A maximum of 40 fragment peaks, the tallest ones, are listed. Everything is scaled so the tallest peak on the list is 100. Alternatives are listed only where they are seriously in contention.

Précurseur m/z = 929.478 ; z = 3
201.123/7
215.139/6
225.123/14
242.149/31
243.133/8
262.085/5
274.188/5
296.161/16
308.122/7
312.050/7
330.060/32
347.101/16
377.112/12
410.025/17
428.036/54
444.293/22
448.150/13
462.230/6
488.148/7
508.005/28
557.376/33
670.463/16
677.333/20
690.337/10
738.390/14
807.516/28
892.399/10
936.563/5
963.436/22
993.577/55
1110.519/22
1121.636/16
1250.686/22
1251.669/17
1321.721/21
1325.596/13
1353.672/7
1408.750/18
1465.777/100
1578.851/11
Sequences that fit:
- LQTC[Carbamidomethyl]DAVLSGYLGSAEQGEHILGIVR (0.99)
Mods: carbamidomethylation on C4 | Calculated mass: 2785.4069 Da | Stretches of unproven order: L1-Q2, T3-Y11, G23-I24, V25-R26
Identified fragments:
mz,ion
201.12,internal LS
225.12,b2-NH3
242.15,b2
262.09,internal TC[Carbamidomethyl]
274.19,y2
308.12,internal SGY
347.10,internal C[Carbamidomethyl]DA
377.11,internal TC[Carbamidomethyl]D
444.29,y4
448.15,internal TC[Carbamidomethyl]DA
557.38,y5
670.46,y6
807.52,y7
936.56,y8
993.58,y9
1121.64,y10
1250.69,y11
1321.72,y12
1408.75,y13
1465.78,y14
1578.85,y15

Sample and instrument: Proteins were proteolysed with trypsin.